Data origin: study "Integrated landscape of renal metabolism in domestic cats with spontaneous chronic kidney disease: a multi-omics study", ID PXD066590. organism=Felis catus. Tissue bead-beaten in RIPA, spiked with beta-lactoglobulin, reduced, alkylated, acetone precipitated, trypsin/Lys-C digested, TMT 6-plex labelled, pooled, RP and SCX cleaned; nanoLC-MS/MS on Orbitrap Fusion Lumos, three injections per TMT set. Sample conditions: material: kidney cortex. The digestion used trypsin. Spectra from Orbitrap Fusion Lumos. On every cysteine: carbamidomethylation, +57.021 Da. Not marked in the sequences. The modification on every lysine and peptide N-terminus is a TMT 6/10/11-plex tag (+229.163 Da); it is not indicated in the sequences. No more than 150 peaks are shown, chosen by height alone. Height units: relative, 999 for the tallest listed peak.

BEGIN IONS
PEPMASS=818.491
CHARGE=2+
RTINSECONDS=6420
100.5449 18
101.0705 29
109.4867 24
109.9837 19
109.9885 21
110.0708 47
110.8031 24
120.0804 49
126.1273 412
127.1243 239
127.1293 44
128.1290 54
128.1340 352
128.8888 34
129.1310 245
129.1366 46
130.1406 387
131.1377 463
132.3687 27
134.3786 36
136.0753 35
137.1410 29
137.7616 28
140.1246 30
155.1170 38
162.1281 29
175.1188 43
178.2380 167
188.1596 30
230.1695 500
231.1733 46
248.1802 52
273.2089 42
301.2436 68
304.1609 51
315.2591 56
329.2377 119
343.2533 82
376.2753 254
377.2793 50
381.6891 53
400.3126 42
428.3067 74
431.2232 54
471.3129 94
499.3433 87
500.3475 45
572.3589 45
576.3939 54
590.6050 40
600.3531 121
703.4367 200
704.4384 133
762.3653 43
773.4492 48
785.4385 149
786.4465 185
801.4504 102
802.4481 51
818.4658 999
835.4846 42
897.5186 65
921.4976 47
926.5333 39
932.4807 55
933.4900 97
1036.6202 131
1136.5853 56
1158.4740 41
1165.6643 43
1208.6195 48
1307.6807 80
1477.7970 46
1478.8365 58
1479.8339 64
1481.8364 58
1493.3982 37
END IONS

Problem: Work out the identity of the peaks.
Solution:
- immonium Q, 101.0705
- tag reporter, 126.1273
- tag reporter, 127.1243
- tag reporter, 127.1293
- tag reporter, 128.1290
- tag reporter, 128.1340
- tag reporter, 129.1310
- tag reporter, 129.1366
- tag reporter, 130.1406
- tag reporter, 131.1377
- immonium Y, 136.0753
- tag ion, 230.1695
- tag ion iso1, 231.1733
- a1+, 315.2591
- b1+, 343.2533
- y1+, 376.2753
- y1+ iso1, 377.2793
- b2+, 471.3129
- a3+, 572.3589
- y3+, 576.3939
- b3+, 600.3531
- b6+, 897.5186
- y7+, 1036.6202
- y8+, 1165.6643

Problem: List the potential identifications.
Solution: LQEPSLYTVK (0.99)

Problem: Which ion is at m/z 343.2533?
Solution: The peak at m/z 343.2533 is b1+: the first residue (L), charge 1+.